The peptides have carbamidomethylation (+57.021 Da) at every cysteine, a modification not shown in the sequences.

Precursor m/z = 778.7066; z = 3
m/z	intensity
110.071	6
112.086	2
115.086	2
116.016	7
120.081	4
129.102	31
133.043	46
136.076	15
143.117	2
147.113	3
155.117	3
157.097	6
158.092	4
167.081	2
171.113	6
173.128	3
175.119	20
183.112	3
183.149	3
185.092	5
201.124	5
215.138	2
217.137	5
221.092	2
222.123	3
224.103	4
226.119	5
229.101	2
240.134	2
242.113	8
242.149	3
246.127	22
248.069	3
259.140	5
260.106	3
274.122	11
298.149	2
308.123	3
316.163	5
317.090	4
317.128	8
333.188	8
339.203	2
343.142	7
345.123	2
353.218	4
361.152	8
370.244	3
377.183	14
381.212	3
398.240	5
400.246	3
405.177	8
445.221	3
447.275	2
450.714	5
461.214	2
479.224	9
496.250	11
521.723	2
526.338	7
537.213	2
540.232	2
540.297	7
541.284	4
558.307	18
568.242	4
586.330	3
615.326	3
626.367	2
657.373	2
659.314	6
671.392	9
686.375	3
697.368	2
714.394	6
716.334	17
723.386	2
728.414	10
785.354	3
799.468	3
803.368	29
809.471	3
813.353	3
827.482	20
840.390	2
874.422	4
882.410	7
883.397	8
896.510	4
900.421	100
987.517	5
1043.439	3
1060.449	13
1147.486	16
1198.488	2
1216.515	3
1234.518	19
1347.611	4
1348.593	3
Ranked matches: {"IGMKQIGVCLSSCPSGYYGTR": "99%"}
Modifications: only the fixed ones
Molecular formula: C99H160N28O31S3
Monoisotopic mass: 2333.0966 Da
Mass error: +0.6 ppm
Explained intensity: 81%
Backbone bonds with an ion: 16 of 20
Order not fixed by the main ion series: I1-G2, M3-Q5, G19-T20
Marked peaks: 112.086 Imm-R-NH3, 129.102 internal GV-CO, 133.043 Imm-C(cam), 136.076 Imm-Y, 143.117 a(2), 157.097 internal GV, 158.092 y(1)-NH3, 167.081 internal PS-H2O, 171.113 b(2), 173.128 internal LS-CO, 175.119 y(1), 183.112 internal LS-H2O, 185.092 internal PS, 201.124 internal LS, 221.092 internal GY, 224.103 internal PSG-H2O, 242.113 internal PSG, 242.149 internal QI, 246.127 internal CL-CO, 248.069 internal SC, 259.140 y(2)-NH3, 260.106 internal VC, 274.122 internal CL, 308.123 internal SGY, 316.163 y(3)-NH3, 317.128 internal GVC, 333.188 y(3), 343.142 internal CLS-H2O, 345.123 internal SCP, 361.152 internal CLS, 370.244 internal KQI, 398.240 internal QIGV, 405.177 internal PSGY, 445.221 internal GMKQ, 450.714 y(8)²⁺, 479.224 y(4)-NH3, 496.250 y(4), 521.723 y(9)-H2O²⁺, 540.297 b(5)-H2O, 541.284 b(5)-NH3, 558.307 b(5), 568.242 internal PSGYY, 659.314 y(5), 671.392 b(6), 716.334 y(6), 728.414 b(7), 785.354 y(7)-H2O, 803.368 y(7), 809.471 b(8)-H2O, 827.482 b(8), 882.410 y(8)-H2O, 883.397 y(8)-NH3, 900.421 y(8), 987.517 b(9), 1060.449 y(9), 1147.486 y(10), 1216.515 y(11)-H2O, 1234.518 y(11), 1347.611 y(12)

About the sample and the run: Conditions of this sample: run type: standard. For these spectra the fragmentation method was HCD. No biological sample was used; the peptides were synthesised.